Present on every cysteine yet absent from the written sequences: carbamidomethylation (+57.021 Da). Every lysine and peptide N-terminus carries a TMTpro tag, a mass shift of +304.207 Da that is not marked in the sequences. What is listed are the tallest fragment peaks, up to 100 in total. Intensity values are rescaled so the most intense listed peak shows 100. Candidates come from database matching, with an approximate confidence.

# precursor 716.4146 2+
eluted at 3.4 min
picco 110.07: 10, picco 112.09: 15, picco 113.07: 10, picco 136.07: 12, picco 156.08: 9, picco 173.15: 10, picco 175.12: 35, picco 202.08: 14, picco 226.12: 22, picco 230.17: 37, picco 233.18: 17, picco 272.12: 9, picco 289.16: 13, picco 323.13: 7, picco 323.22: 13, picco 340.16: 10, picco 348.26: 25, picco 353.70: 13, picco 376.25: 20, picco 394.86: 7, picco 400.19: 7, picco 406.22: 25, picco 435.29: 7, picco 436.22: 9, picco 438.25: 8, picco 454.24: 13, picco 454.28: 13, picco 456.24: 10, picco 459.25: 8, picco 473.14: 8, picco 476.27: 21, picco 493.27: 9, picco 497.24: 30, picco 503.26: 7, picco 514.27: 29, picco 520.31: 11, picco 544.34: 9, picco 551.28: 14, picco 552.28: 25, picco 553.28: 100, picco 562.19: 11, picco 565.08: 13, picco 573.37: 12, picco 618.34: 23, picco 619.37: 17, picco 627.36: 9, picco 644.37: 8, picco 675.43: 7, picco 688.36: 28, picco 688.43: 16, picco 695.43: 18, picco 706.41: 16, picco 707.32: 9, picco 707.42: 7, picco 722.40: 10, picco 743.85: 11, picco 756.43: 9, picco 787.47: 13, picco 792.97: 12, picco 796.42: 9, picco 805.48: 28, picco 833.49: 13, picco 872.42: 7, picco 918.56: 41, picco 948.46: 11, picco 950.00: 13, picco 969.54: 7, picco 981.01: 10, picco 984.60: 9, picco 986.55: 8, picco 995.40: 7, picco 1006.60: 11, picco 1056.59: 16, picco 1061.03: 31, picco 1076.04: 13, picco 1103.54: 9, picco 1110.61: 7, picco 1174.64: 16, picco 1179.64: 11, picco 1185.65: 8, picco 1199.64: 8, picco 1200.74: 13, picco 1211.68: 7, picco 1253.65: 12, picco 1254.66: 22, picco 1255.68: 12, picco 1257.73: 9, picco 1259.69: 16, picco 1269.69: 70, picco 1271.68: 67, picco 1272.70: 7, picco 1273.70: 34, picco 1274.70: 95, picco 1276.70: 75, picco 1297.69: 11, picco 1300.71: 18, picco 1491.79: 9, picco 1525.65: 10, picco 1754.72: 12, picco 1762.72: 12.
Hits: {"ASGVSVLPQNR": "99%"}
Modified residues: only the fixed ones
Formula: C55[13C]7H107N17[15N]2O19
Theoretical neutral mass: 1430.8166 Da
Precursor mass error: -1.4 ppm
Share of listed intensity explained: 23%
Protein's organism: Homo sapiens
Assigned peaks:
112.09 imm R-NH3
175.12 y1
289.16 y2
340.16 internal PQN
348.26 a1
376.25 b1
400.19 y3-NH3
435.29 a2
476.27 y9-H2O++
497.24 y4-NH3
514.27 y4
520.31 b3
619.37 b4
627.36 y5
706.41 b5
707.42 precursor-H2O++
787.47 b6-H2O
796.42 y7-NH3
805.48 b6
918.56 b7
969.54 y9
1056.59 y10
1257.73 b10

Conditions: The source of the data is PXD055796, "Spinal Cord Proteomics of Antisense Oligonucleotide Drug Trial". The sample was sourced from Homo sapiens. Sample details: run type: fraction series; material: spinal cord tissue; extract: high-pH reversed-phase peptide fraction; fraction: 87. enzyme=trypsin. For these measurements the instrument was Orbitrap Astral and fragmentation was done by HCD.